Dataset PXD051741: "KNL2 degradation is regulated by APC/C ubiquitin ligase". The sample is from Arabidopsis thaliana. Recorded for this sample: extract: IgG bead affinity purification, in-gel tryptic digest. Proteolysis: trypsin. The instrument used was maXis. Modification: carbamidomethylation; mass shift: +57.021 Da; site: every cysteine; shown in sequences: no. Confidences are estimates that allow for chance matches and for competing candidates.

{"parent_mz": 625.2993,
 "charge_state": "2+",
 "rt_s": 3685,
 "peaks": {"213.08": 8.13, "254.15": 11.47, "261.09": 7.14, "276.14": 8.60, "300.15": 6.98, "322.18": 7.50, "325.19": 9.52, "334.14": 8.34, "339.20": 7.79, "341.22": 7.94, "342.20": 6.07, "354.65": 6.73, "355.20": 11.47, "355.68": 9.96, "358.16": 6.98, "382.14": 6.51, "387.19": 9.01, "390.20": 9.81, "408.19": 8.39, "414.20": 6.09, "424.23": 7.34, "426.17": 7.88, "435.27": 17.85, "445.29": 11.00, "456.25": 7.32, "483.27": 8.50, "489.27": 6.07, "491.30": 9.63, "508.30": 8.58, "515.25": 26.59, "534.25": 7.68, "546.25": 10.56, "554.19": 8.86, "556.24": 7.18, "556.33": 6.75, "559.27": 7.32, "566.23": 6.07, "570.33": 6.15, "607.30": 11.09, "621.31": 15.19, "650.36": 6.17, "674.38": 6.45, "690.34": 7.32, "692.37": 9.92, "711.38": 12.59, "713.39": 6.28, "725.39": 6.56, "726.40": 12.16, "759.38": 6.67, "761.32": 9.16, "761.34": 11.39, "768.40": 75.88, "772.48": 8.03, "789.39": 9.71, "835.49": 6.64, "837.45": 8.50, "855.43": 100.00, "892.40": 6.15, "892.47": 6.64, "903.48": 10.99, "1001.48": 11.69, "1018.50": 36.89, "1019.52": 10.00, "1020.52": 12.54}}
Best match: EGLNTNNFNAR
Estimated confidence: 90%
Modified residues: none
Monoisotopic mass: 1248.5847 Da
Precursor error: -0.5 ppm
Share of listed intensity explained: 7%
Backbone bonds with an ion: 4 of 10
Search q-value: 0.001
Precursor neutral mass: 1248.584 Da
Residues the ladder does not order: E1-L3, N7-R11
Annotation: 621.31 = y5; 300.15 = b3; 414.20 = b4; 515.25 = b5